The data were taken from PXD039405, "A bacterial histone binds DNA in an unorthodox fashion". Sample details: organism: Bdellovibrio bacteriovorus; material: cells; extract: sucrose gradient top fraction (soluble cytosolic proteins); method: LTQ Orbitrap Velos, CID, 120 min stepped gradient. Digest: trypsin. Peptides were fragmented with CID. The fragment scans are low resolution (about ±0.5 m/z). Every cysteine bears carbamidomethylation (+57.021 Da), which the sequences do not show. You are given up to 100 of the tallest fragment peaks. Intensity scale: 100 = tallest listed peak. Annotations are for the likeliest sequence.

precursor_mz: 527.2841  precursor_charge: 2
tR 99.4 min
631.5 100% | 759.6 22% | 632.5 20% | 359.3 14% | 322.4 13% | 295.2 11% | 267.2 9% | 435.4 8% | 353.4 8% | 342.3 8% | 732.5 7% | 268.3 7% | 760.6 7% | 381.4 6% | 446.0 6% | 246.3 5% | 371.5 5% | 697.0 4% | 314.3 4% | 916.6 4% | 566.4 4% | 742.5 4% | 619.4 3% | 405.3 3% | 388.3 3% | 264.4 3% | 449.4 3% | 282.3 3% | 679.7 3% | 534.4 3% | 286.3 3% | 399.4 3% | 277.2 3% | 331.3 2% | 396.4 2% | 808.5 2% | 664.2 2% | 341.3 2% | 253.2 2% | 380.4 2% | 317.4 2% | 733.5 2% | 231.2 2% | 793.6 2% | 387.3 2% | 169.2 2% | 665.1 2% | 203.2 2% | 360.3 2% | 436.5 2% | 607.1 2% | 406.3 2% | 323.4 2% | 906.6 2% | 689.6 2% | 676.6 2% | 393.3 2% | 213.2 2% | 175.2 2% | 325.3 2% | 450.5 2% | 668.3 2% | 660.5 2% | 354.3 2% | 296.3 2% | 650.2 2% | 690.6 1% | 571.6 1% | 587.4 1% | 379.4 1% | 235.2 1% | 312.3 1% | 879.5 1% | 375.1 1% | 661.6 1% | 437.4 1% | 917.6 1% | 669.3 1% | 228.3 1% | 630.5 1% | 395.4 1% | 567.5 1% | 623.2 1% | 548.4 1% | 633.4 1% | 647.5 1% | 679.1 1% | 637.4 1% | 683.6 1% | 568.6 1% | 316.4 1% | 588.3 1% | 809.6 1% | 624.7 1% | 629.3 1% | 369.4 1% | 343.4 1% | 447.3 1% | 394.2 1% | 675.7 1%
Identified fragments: y2 +FR = 322.4, y3 +I = 435.4, y4 +V = 534.4, y5 +P = 631.5, y6 +Q = 759.6, b2 +M[Oxidation]F = 295.2, b5 +QPV = 619.4, b6 +I = 732.5, y6-NH3 = 742.5, b2-H2O = 277.2, b3-H2O = 405.3, a2 = 267.2, y3 iso1 = 436.5, y5 iso1 = 632.5, b6 iso1 = 733.5, y6 iso1 = 760.6
Match: M[Oxidation]FQPVIFR
Posterior probability: 99%
Calculated mass: 1052.5477 Da
Precursor error: +5.6 ppm
Share of listed intensity explained: 52%
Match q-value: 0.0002
Order not fixed by the main ion series: M1-F2, F7-R8